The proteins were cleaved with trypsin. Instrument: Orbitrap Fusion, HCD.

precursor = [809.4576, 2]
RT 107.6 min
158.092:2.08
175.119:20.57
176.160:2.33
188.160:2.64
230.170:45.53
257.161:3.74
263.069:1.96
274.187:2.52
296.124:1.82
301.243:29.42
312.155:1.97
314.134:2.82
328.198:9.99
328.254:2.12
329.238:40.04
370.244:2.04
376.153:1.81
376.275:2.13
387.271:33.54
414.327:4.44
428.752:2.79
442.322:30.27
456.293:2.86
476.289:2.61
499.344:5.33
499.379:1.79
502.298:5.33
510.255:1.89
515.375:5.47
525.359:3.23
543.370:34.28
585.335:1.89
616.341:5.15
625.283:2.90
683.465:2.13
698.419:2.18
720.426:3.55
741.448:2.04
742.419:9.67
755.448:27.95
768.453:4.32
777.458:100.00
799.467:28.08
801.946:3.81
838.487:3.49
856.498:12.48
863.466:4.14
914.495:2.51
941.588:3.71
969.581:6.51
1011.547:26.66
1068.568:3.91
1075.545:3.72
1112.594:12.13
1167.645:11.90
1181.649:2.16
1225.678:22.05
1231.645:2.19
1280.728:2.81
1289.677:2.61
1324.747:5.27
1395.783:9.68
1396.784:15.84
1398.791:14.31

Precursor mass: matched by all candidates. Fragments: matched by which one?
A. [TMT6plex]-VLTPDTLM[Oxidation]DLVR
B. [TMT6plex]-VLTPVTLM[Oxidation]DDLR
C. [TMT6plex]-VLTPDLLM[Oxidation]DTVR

[TMT6plex]-VLTPDTLM[Oxidation]DLVR (A). Matched b and y ions stand at 14 for A, 6 for B and 9 for C.

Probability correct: 99%
Ions assigned:
precursor-CH4SO 2+: 777.458
tag ion: 230.170
b1: 329.238
b3: 543.370
y3: 387.271
b2: 442.322
a1: 301.243
y7-CH4SO: 799.467
b5: 755.448
y9-CH4SO: 1011.547
y11-CH4SO: 1225.678
y1: 175.119
b6: 856.498
y10-CH4SO: 1112.594
b9-CH4SO: 1167.645
b7: 969.581
a3: 515.375
y4: 502.298
a2: 414.327
y7: 863.466
y2-NH3: 257.161
y9: 1075.545
a7: 941.588
b6-H2O: 838.487
b3-H2O: 525.359
int. TPD: 314.134
b10-CH4SO: 1280.728
y11: 1289.677
y2: 274.187
y8-CH4SO: 914.495
b9: 1231.645
y6-CH4SO: 698.419
y1-NH3: 158.092
y3-NH3: 370.244
int. M[Oxidation]D: 263.069
y5-CH4SO: 585.335
int. TPD-H2O: 296.124
int. LM[Oxidation]D: 376.153